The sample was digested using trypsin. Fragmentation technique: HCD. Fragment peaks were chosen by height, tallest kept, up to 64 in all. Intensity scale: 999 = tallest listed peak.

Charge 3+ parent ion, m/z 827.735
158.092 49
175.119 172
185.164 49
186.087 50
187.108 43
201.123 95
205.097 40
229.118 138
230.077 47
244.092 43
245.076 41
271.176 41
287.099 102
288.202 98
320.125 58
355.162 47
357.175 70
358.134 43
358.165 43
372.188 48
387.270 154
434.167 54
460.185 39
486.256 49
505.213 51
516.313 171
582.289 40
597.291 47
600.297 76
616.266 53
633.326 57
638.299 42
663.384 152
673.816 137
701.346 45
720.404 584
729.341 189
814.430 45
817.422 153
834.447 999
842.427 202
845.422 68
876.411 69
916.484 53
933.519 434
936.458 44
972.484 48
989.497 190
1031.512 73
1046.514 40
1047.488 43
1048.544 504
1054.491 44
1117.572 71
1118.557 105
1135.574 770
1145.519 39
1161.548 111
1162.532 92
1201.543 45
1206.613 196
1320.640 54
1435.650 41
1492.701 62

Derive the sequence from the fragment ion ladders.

Neutral precursor mass: 2480.183 Da, from m/z 827.735 at charge 3+.

The y series goes from the C-terminus, and its starting value is water plus a proton (19.018):
y1 175.119: +156.101 = R
y2 288.202: +113.083 = L/I
y3 387.270: +99.068 = V
y4 516.313: +129.043 = E
y5 663.384: +147.071 = F
y6 720.404: +57.020 = G
y7 834.447: +114.043 = N
y8 933.519: +99.072 = V
y9 1048.544: +115.025 = D
y10 1135.574: +87.030 = S
y11 1206.613: +71.039 = A
y12 1320.640: +114.027 = N
y14 1492.701: +172.061 = a gap that could be D + G
Remaining mass between the last y ion and MH+: 988.49 = unidentified residues

b ladder as read from the N-terminus, with a proton (1.007) as the base:
b2 229.118: +228.111 = a gap that could be D + L/I, or E + V, or M + P
b3 357.175: +128.057 = Q
b5 600.297: +243.122 = a gap that could be D + K, or R + S
b6 729.341: +129.044 = E
b7 842.427: +113.086 = L/I
b8 989.497: +147.070 = F
b9 1046.514: +57.017 = G
b10 1161.548: +115.034 = D

Putting the steps together: {228.111}Q{243.122}ELFGDNASDVNGFEVLR. This is not a full sequence. Mass does not tell L from I, so L stands for either.

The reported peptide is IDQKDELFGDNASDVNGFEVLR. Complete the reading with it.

The gap of 228.111 is ID, calculated 228.111.
The gap of 243.122 is KD, calculated 243.122.
Peptide mass: 2480.182 Da (calculated).

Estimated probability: 99%
Peak identities: 175.12 is y1, 288.20 is y2, 387.27 is y3, 516.31 is y4, 663.38 is y5, 720.40 is y6, 834.45 is y7, 933.52 is y8, 1048.54 is y9, 1135.57 is y10, 1206.61 is y11, 1320.64 is y12, 1492.70 is y14, 229.12 is b2, 357.18 is b3, 600.30 is b5, 729.34 is b6, 842.43 is b7, 989.50 is b8, 1046.51 is b9, 1161.55 is b10, 638.30 is b11 2+, 673.82 is b12 2+, 158.09 is y1-NH3, 271.18 is y2-NH3, 817.42 is y7-NH3, 916.48 is y8-NH3, 1031.51 is y9-NH3, 1117.57 is y10-H2O, 1118.56 is y10-NH3, 1054.49 is y19-NH3 2+, 582.29 is b5-H2O, 1145.52 is b21-NH3 2+, 201.12 is a2, 701.35 is a6, 814.43 is a7, 186.09 is int(NA), 205.10 is int(FG), 230.08 is int(DN), 244.09 is int(DQ), 245.08 is int(DE), 287.10 is int(GDN), 320.13 is int(FGD), 358.13 is int(GDNA), 372.19 is int(DQK), 434.17 is int(FGDN), 486.26 is int(KDEL)